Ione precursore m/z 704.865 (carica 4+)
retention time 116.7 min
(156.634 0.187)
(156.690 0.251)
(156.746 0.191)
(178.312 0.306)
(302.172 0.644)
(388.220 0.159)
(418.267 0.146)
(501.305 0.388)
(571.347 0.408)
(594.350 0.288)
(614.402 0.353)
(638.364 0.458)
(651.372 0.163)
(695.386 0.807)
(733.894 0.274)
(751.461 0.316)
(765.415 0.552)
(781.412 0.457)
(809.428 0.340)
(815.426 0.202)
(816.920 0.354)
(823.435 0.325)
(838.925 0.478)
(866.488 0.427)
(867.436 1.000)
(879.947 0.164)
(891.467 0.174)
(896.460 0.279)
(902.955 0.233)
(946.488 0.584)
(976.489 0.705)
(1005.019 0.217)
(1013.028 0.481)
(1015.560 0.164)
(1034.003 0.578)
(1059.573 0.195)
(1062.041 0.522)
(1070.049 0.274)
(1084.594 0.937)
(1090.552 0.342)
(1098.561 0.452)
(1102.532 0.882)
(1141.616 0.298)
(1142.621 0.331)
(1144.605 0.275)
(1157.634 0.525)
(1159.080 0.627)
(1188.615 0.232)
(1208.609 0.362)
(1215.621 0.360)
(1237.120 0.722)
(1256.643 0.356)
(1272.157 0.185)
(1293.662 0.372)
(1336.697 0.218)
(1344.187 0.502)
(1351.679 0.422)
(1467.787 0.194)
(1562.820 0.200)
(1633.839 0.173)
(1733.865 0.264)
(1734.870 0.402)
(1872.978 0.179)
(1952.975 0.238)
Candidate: ELQLHGNHLEYIPDGAFDHLVGLTK
Chance of being right: 0.99
Other candidates: none
PTMs: none; Formula: C128H194N34O38; Species: Homo sapiens; Neutral mass: 2815.431 Da; Residues the ladder does not order: E1-Q3, I12-P13, T24-K25
Fragment annotation: 388.220 -> c3; 418.267 -> y4; 501.305 -> c4; 614.402 -> z6; 638.364 -> c5; 695.386 -> c6; 733.894 -> z14(2+); 751.461 -> z7; 781.412 -> c13(2+); 809.428 -> c7; 815.426 -> z15(2+); 823.435 -> y15(2+); 838.925 -> c14(2+); 866.488 -> z8; 867.436 -> c15(2+); 879.947 -> z16(2+); 902.955 -> c16(2+); 946.488 -> c8; 976.489 -> c17(2+); 1005.019 -> z18(2+); 1013.028 -> y18(2+); 1034.003 -> c18(2+); 1059.573 -> c9; 1062.041 -> z19(2+); 1070.049 -> y19(2+); 1084.594 -> z10; 1090.552 -> z20(2+); 1098.561 -> y20(2+); 1102.532 -> c19(2+); 1141.616 -> z11; 1142.621 -> z11+H; 1157.634 -> y11; 1159.080 -> c20(2+); 1188.615 -> c10; 1208.609 -> c21(2+); 1215.621 -> z22(2+); 1237.120 -> c22(2+); 1256.643 -> z12; 1293.662 -> c23(2+); 1351.679 -> c11; 1467.787 -> z14+H; 1733.865 -> c15; 1734.870 -> c15 isotope; 1872.978 -> z17+H

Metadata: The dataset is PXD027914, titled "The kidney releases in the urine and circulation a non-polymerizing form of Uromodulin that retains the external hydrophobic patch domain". This sample is of Homo sapiens origin. Experimental condition: method: Orbitrap Fusion Lumos, trypsin digest, EThcD. Proteins were cut into peptides with trypsin. Dissociation method: EThcD.